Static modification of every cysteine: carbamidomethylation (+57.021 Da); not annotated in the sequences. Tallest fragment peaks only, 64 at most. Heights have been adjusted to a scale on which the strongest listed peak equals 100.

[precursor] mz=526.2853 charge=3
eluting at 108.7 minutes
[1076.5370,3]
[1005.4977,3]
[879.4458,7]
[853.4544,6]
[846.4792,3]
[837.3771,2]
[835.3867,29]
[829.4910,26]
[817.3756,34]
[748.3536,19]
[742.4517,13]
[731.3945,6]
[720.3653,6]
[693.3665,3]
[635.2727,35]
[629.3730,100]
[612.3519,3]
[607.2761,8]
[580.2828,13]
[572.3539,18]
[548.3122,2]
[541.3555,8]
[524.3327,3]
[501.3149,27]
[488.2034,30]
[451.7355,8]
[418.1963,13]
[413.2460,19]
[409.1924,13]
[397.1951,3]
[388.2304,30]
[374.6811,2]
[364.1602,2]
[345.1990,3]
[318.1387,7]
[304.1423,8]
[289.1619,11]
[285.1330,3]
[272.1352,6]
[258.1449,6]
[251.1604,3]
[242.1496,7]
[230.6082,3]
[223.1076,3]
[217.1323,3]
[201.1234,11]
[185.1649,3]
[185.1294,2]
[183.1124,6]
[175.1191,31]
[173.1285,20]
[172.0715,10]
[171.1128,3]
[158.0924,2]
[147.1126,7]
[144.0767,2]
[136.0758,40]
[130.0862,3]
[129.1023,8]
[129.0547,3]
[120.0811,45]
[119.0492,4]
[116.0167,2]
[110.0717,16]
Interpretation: [Carbamyl]-RQCFLSLGALVNR [80%]
Measured neutral mass: 1575.834 Da
Assigned peaks: {"629.3730": "y6", "120.0811": "F immonium", "635.2727": "b4", "817.3756": "b6-H2O", "175.1191": "y1", "488.2034": "b3", "388.2304": "y3", "835.3867": "b6", "501.3149": "y4", "829.4910": "y8", "173.1285": "int. LS-CO", "748.3536": "b5", "572.3539": "y5", "409.1924": "b6-H2O^2", "742.4517": "y7", "418.1963": "b6^2", "201.1234": "int. LS", "289.1619": "y2", "607.2761": "a4", "318.1387": "b4^2", "242.1496": "int. LGA", "183.1124": "int. LS-H2O", "272.1352": "y2-NH3", "258.1449": "int. SLG", "720.3653": "a5", "1005.4977": "b8", "1076.5370": "b9", "171.1128": "int. LG", "612.3519": "y6-NH3", "251.1604": "y4^2", "374.6811": "b5^2", "158.0924": "y1-NH3", "185.1294": "int. AL"}

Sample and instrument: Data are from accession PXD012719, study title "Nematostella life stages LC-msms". Source species: Nematostella vectensis. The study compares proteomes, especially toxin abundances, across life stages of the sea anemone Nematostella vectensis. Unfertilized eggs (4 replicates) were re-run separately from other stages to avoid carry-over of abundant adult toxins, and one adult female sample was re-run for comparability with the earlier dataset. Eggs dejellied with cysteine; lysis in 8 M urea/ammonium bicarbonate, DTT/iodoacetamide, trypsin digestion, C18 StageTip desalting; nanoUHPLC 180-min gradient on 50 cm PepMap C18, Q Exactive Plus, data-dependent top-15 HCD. The protein sample was treated with trypsin for digestion. Which fragmentation method? HCD.